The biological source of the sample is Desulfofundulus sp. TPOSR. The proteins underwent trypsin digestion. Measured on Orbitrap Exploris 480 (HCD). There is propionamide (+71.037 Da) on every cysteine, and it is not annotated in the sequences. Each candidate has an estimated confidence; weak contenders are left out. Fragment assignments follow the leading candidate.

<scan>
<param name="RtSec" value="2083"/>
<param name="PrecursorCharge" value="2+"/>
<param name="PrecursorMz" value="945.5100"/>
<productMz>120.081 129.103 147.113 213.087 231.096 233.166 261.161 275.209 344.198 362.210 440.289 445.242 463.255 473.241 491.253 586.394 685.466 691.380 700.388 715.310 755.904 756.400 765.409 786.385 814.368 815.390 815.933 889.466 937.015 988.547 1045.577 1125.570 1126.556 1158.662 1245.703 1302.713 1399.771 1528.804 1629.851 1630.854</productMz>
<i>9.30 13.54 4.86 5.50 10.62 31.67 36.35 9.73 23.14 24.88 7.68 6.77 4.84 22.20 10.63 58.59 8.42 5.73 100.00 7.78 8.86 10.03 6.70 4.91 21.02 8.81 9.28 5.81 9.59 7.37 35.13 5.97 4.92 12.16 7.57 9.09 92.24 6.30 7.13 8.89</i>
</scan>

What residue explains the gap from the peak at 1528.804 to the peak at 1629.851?
The residue mass of threonine (T) is 101.048, which matches the gap of 101.047.

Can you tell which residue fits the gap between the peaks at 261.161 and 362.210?
Between the peaks lies a gap of 101.049, matching threonine (T), for which the residue mass is 101.048.

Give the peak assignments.
- 147.113: y1 +K
- 275.209: y2 +K
- 586.394: y5 +PTL
- 685.466: y6 +V
- 988.547: y8 +CE
- 1045.577: y9 +G
- 1158.662: y10 +L
- 1245.703: y11 +S
- 1302.713: y12 +G
- 1399.771: y13 +P
- 700.388: y13^2
- 1528.804: y14 +E
- 1629.851: y15 +T
- 261.161: b2 +LF
- 362.210: b3 +T
- 491.253: b4 +E
- 129.103: y1-18
- 691.380: y13-18^2
- 755.904: y14-18^2
- 756.400: y14-17^2
- 344.198: b3-18
- 473.241: b4-18
- 233.166: a2
- 463.255: a4
- 440.289: int. PTLK
- 120.081: imm. F
- 1630.854: y15 iso1

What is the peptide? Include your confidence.
LFTEPGSLGCEVPTLKK
Estimated probability: 0.99

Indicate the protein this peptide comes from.
Dissimilatory adenylylsulfate reductase beta subunit (SAMN02745219_03057, A0A1M6L4Y0, Desulfofundulus thermosubterraneus), residues 130 to 146.

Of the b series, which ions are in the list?
b2, b3 and b4.